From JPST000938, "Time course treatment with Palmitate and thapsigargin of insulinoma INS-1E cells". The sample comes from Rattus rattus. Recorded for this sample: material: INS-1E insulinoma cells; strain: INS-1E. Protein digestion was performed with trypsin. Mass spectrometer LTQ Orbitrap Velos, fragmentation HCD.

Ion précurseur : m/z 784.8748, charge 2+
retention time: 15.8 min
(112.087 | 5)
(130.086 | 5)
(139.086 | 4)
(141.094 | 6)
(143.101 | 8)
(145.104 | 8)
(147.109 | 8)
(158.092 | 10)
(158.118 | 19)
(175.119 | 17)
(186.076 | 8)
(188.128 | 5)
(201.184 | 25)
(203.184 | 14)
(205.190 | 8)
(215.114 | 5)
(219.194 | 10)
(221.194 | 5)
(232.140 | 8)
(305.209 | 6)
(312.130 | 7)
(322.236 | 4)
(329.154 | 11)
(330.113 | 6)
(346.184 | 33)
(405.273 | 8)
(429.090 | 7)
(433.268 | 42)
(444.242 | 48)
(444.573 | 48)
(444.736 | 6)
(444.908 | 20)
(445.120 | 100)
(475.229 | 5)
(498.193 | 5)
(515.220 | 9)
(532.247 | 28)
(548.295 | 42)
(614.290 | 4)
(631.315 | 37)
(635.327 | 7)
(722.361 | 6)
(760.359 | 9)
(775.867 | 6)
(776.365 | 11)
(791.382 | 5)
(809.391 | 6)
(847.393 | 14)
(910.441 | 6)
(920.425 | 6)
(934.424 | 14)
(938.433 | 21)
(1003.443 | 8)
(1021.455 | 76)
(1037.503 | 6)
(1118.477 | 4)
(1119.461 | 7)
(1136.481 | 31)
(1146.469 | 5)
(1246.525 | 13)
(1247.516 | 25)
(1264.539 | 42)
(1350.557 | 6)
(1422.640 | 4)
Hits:
#1 (+304.21)-QDSSSEVGENGR 0.99
Molecular formula: C54[13C]7H101N20[15N]O27
Monoisotopic mass: 1567.7381 Da
Precursor mass error: -1.9 ppm
Cleavages seen: 11 of 11
Measured neutral mass: 1567.735 Da
Annotated peaks:
(112.087 | 5) "R-NH3 immonium"
(130.086 | 5) "unknown"
(139.086 | 4) "unknown"
(141.094 | 6) "unknown"
(143.101 | 8) "unknown"
(145.104 | 8) "unknown"
(147.109 | 8) "unknown"
(158.092 | 10) "y1-NH3"
(158.118 | 19) "unknown"
(175.119 | 17) "y1"
(186.076 | 8) "unknown"
(188.128 | 5) "unknown"
(201.184 | 25) "unknown"
(203.184 | 14) "unknown"
(205.190 | 8) "unknown"
(215.114 | 5) "y2-NH3"
(219.194 | 10) "unknown"
(221.194 | 5) "unknown"
(232.140 | 8) "y2"
(305.209 | 6) "cleaved tag"
(312.130 | 7) "unknown"
(322.236 | 4) "unknown"
(329.154 | 11) "y3-NH3"
(330.113 | 6) "unknown"
(346.184 | 33) "y3"
(405.273 | 8) "a1"
(429.090 | 7) "unknown"
(433.268 | 42) "b1"
(444.242 | 48) "unknown"
(444.573 | 48) "unknown"
(444.736 | 6) "unknown"
(444.908 | 20) "unknown"
(445.120 | 100) "unknown"
(475.229 | 5) "y4"
(498.193 | 5) "unknown"
(515.220 | 9) "y5-NH3"
(532.247 | 28) "y5"
(548.295 | 42) "b2"
(614.290 | 4) "y6-NH3"
(631.315 | 37) "y6"
(635.327 | 7) "b3"
(722.361 | 6) "b4"
(760.359 | 9) "y7"
(775.867 | 6) "prec-H2O++"
(776.365 | 11) "prec-NH3++"
(791.382 | 5) "b5-H2O"
(809.391 | 6) "b5"
(847.393 | 14) "y8"
(910.441 | 6) "a6"
(920.425 | 6) "b6-H2O"
(934.424 | 14) "y9"
(938.433 | 21) "b6"
(1003.443 | 8) "y10-H2O"
(1021.455 | 76) "y10"
(1037.503 | 6) "b7"
(1118.477 | 4) "y11-H2O"
(1119.461 | 7) "y11-NH3"
(1136.481 | 31) "y11"
(1146.469 | 5) "unknown"
(1246.525 | 13) "unknown"
(1247.516 | 25) "unknown"
(1264.539 | 42) "unknown"
(1350.557 | 6) "unknown"
(1422.640 | 4) "unknown"